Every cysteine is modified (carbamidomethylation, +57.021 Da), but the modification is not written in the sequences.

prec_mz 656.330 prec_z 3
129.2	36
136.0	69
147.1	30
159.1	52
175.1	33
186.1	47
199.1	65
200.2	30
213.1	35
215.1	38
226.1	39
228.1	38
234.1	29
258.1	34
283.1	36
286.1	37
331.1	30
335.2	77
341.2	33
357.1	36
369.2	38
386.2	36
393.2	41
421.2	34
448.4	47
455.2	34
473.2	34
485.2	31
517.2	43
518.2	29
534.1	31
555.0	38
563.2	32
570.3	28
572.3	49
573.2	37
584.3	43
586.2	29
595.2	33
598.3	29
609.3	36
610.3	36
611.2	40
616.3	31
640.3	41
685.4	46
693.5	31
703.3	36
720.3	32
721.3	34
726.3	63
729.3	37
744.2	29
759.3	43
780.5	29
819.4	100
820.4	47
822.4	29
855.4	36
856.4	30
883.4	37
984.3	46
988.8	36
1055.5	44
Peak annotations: 147.1 -> y1 +K; 234.1 -> y2 +S; 335.2 -> y3 +T; 448.4 -> y4 +I; 563.2 -> y5 +D; 726.3 -> y6 +Y; 855.4 -> y7 +E; 1055.5 -> y9 +AE; 286.1 -> b2 +WV; 572.3 -> b5 +TNA; 685.4 -> b6 +L; 258.1 -> a2; 136.0 -> imm Y; 159.1 -> imm W
Proposed sequence: WVTNALVQAEEYDITSK
Confidence in the match: 99%
Chemical formula: C88H135N21O30
Monoisotopic mass: 1965.9684 Da
Matched intensity: 26%
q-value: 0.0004
Source protein: Na-Ca exchanger/integrin-beta4 (Tery_4754, Q10VL5)

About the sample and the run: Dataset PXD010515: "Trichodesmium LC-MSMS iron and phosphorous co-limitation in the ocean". The sample analysed here came from Trichodesmium erythraeum IMS101. Conditions of this sample: strain: IMS101. Proteins were cut into peptides with trypsin. The mass spectrometer used for acquisition was Orbitrap Fusion. Expect fragment mass errors of up to 0.5 m/z.